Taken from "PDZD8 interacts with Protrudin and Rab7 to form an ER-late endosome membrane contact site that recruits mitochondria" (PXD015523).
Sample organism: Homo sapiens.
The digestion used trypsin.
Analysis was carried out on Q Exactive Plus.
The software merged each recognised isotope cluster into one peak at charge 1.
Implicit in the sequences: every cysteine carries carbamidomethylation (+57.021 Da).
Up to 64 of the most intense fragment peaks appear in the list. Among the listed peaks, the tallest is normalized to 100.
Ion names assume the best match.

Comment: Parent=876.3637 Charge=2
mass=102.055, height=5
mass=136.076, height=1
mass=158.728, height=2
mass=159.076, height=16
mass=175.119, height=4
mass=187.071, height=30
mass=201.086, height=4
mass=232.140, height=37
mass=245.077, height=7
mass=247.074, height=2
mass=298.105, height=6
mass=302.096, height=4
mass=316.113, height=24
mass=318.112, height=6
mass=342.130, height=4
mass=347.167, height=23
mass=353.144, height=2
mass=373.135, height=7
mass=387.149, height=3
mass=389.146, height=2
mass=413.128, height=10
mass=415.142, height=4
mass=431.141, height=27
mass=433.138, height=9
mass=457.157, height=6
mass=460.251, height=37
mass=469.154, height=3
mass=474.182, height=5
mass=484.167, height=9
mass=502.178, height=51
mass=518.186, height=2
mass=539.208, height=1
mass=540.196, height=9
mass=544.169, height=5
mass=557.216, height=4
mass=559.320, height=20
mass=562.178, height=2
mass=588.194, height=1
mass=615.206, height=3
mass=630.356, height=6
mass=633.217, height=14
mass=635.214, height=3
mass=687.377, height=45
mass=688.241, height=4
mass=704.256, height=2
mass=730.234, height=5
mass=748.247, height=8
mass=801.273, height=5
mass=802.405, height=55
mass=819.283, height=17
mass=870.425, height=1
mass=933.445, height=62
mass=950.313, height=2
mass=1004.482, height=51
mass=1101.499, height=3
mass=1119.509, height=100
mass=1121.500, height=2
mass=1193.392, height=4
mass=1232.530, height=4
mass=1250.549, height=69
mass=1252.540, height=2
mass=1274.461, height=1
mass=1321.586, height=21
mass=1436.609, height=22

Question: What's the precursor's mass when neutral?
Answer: 1750.713 Da; that is (m/z − 1.00728) times 2.

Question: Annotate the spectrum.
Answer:
175.119 → y1
232.140 → y2
347.167 → y3
460.251 → y4
559.320 → y5
630.356 → y6
687.377 → y7
802.405 → y8
933.445 → y9
1004.482 → y10
1119.509 → y11
1250.549 → y12
1321.586 → y13
1436.609 → y14
187.071 → b2
316.113 → b3
431.141 → b4
502.178 → b5
633.217 → b6
748.247 → b7
819.283 → b8
1101.499 → y11-H2O
1232.530 → y12-H2O
298.105 → b3-H2O
413.128 → b4-H2O
484.167 → b5-H2O
615.206 → b6-H2O
730.234 → b7-H2O
801.273 → b8-H2O
1274.461 → b13-H2O
159.076 → a2
474.182 → a5
201.086 → internal AE
245.077 → internal ED
247.074 → internal MD
318.112 → internal DAM
387.149 → internal AEDA
389.146 → internal AMDA
433.138 → internal DAMD
102.055 → Imm-E

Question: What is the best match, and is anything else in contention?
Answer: {"DAEDAMDAMDGAVLDGR": "high"}